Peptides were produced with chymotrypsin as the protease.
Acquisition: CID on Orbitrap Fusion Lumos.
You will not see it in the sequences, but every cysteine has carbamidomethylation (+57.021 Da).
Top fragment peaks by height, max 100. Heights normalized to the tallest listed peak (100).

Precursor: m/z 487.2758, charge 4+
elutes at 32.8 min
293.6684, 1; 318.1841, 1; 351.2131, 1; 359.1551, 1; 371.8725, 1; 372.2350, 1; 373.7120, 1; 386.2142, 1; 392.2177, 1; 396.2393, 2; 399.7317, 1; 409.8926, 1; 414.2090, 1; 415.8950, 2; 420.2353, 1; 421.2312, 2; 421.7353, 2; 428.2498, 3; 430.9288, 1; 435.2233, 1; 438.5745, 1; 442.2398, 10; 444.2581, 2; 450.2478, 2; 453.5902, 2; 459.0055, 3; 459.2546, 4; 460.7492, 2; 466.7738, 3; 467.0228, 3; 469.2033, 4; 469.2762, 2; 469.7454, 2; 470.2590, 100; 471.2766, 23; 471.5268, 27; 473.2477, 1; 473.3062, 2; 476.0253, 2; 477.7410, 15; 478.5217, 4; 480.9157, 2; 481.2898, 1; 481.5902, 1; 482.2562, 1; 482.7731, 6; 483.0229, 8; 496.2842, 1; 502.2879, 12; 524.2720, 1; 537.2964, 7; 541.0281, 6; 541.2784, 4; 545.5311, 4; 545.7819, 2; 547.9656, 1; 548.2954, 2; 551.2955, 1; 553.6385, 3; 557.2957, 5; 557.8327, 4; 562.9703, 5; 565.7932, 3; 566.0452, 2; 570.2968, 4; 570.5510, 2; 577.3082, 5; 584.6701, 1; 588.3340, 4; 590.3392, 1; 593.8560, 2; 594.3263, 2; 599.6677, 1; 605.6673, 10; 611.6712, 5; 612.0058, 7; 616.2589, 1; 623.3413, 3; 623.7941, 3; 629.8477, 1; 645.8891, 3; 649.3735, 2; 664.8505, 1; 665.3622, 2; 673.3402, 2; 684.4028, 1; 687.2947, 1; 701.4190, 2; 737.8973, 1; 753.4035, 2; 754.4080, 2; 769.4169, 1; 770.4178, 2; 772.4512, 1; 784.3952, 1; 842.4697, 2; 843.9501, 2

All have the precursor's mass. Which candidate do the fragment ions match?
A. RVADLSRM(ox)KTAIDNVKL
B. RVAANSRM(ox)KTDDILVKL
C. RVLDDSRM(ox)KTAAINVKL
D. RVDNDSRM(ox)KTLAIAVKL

A, i.e. RVADLSRM(ox)KTAIDNVKL. Totals of matched b and y ions: 17 for A, 3 for B, 5 for C and 4 for D.

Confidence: high, 99%
Labelled peaks: 473.3062 (y4); 588.3340 (y5 +D); 701.4190 (y6 +I); 351.2131 (y6^2+); 772.4512 (y7 +A); 502.2879 (y13^3+); 442.2398 (b4); 399.7317 (b7^2+ +LSR); 473.2477 (b8^2+ +M(ox)); 537.2964 (b9^2+ +K); 392.2177 (b10^3+ +T); 623.3413 (b11^2+ +A); 415.8950 (b11^3+); 453.5902 (b12^3+ +I); 843.9501 (b15^2+ +DNV); 562.9703 (b15^3+); 605.6673 (b16^3+ +K); 428.2498 (y8-H2O^2+); 471.2766 (precursor-CH4SO^4+); 482.7731 (precursor-H2O^4+); 483.0229 (precursor-NH3^4+); 471.5268 (precursor-CH4SO^4+ iso1)